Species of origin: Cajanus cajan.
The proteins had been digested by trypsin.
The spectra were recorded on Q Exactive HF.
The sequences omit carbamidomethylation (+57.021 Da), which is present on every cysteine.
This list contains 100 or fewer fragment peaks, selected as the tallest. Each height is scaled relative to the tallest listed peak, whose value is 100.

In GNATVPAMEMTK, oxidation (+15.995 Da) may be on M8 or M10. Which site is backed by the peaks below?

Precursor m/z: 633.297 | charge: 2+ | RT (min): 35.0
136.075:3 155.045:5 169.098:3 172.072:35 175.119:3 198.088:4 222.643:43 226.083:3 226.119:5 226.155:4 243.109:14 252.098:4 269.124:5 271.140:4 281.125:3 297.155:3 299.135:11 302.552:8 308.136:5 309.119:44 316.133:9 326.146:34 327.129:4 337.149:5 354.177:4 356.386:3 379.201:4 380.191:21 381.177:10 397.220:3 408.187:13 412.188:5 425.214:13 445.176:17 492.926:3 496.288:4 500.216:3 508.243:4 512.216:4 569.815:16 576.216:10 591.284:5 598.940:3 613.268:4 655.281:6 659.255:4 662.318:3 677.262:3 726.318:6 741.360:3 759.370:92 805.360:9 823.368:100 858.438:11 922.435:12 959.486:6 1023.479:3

Take y3 at 379.201 and y4 at 508.243: this evidence fits M8 and not M10. The site of modification is M8; the peptide is GNATVPAM(ox)EMTK.

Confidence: very high
Assignments: y3 379.201, y4 508.243, y5 655.281, y6 726.318, y7 823.368, y7++ 412.188, y8 922.435, y9 1023.479, b2 172.072, b3 243.109, y5-CH4SO 591.284, y6-CH4SO 662.318, y7-CH4SO 759.370, y7-H2O 805.360, y7-CH4SO++ 380.191, y8-CH4SO 858.438, y9-CH4SO 959.486, b2-NH3 155.045, b3-NH3 226.083, b4-H2O 326.146, b4-NH3 327.129, b5-H2O 425.214, PAM(ox) internal 316.133, PAM(ox)E internal 445.176, PAM(ox)EM internal 576.216, PAM(ox)EMT internal 677.262